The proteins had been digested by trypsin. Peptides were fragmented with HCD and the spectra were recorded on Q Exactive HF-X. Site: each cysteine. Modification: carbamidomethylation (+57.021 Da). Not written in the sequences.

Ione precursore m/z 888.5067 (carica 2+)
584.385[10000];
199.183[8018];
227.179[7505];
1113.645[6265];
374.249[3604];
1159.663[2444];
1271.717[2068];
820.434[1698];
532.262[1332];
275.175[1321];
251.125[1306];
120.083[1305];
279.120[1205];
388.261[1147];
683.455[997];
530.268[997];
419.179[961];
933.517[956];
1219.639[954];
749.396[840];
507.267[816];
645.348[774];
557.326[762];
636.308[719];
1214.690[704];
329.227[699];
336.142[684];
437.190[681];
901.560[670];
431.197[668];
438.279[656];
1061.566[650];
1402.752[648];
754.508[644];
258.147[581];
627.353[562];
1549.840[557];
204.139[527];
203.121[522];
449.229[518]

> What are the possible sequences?
#1 IIFMGTPDFAVPVLQK: 0.99

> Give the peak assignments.
584.385 → y5
199.183 → a2
227.179 → b2
1113.645 → y10
374.249 → b3
1271.717 → y12
275.175 → y2
251.125 → internal-FM-28
120.083 → imm. F
279.120 → internal-FM
388.261 → y3
683.455 → y6
530.268 → internal-PDFAV
645.348 → b6-18
557.326 → y10^2+
1214.690 → y11
336.142 → internal-FMG
437.190 → internal-FMGT
901.560 → y8
431.197 → internal-PDFA
438.279 → internal-PVLQ
1402.752 → y13
258.147 → y2-17
627.353 → y12-18^2+
1549.840 → y14
449.229 → internal-IFMG
Probably co-isolated: IIEGLNQVLHADQTAQIALETMAGK (3+), giving y2 204.139, y5 507.267, y6 636.308, y7 749.396, y8 820.434, y9 933.517